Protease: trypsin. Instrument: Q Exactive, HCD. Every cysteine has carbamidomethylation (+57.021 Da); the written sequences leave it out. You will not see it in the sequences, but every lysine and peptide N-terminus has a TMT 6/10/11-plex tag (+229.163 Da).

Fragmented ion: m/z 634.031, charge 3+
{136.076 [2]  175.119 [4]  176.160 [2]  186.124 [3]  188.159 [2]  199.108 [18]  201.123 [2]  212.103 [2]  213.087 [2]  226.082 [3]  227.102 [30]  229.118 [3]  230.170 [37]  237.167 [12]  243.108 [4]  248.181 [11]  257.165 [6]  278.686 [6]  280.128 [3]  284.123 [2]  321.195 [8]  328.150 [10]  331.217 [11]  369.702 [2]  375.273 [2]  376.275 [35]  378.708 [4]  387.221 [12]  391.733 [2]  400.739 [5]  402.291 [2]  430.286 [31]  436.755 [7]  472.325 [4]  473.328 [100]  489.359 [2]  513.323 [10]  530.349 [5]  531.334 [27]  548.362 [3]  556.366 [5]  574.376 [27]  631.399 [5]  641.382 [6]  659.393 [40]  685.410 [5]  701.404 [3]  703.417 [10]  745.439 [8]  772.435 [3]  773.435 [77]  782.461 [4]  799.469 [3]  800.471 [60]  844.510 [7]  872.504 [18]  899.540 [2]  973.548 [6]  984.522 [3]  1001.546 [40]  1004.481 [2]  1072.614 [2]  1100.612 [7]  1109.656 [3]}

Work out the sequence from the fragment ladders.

For precursor m/z 634.031 and charge 3+: neutral mass 1899.071 Da.

y ladder, starting at 19.018 for water plus a proton, read from the C-terminus:
y1 376.275: +357.257 = K(+229.16)
y2 473.328: +97.053 = P
y3 574.376: +101.048 = T
y4 703.417: +129.041 = E
y5 800.471: +97.054 = P
y6 899.540: +99.069 = V
Taking the last y ion from MH+ leaves 1000.54 = an unresolved gap

b series | from N-terminus | start H+ (1.007):
b1 331.217: +330.210 = T with the terminal +229.16
b2 430.286: +99.069 = V
b3 531.334: +101.048 = T
b4 659.393: +128.059 = Q
b5 773.435: +114.042 = N
b6 872.504: +99.069 = V
b7 1001.546: +129.042 = E
b8 1100.612: +99.066 = V

Result: TVTQNVEVPETPK, 1899.072 Da (calculated).

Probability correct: 99%
Peak annotations:
- 376.28: y1
- 473.33: y2
- 237.17: y2++
- 574.38: y3
- 703.42: y4
- 800.47: y5
- 400.74: y5++
- 899.54: y6
- 331.22: b1
- 430.29: b2
- 531.33: b3
- 659.39: b4
- 773.44: b5
- 872.50: b6
- 1001.55: b7
- 1100.61: b8
- 556.37: y3-H2O
- 278.69: y3-H2O++
- 685.41: y4-H2O
- 782.46: y5-H2O
- 391.73: y5-H2O++
- 513.32: b3-H2O
- 641.38: b4-H2O
- 984.52: b7-NH3
- 402.29: a2
- 631.40: a4
- 745.44: a5
- 844.51: a6
- 973.55: a7
- 1072.61: a8
- 199.11: int. TP
- 201.12: int. VT
- 227.10: int. PE
- 229.12: int. VE
- 243.11: int. QN
- 328.15: int. PET
- 230.17: tag ion